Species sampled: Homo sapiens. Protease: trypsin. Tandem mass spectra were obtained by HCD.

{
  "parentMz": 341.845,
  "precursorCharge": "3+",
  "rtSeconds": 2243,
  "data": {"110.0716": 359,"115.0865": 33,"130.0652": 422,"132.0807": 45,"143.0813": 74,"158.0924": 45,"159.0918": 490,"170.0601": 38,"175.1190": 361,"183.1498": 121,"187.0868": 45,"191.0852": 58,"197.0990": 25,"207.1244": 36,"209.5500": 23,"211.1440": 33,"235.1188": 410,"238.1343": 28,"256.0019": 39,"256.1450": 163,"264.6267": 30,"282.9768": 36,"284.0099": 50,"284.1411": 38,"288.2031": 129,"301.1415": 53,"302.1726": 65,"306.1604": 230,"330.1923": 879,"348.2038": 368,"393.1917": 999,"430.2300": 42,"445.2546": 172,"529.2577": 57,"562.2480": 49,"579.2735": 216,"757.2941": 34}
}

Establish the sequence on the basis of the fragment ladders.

A neutral mass of 1022.513 Da follows from the precursor at m/z 341.845 with charge 3+.

From a start of water plus a proton (19.018), the y ions read from the C-terminal end:
y1 175.1190: +156.1012 = R
y2 306.1604: +131.0414 = M
y3 393.1917: +87.0313 = S
y4 579.2735: +186.0818 = W
MH+ minus the last y ion: 444.25 = unidentified residues

b series (read from the N-terminus; start 1.007, a proton):
b2 235.1188: +234.1115 = a gap, perhaps A + Y, or F + S, or H + P
b3 348.2038: +113.0850 = L/I
b4 445.2546: +97.0508 = P

From these steps alone: <234.1115>LPWSMR. L is written for L/I.

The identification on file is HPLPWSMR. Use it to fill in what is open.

HP accounts for the 234.1115 gap (calc. 234.112).
Peptide mass: 1022.512 Da (calculated).

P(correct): 0.99
Ions assigned:
393.1917 y3+
330.1923 b3-H2O+
159.0918 immonium W
235.1188 b2+
348.2038 b3+
175.1190 y1+
110.0716 immonium H
306.1604 y2+
579.2735 y4+
445.2546 b4+
256.1450 int. PW-CO
183.1498 int. PL-CO
562.2480 y4-NH3+
158.0924 y1-NH3+
284.1411 int. PW
207.1244 a2+
211.1440 int. PL
197.0990 y3++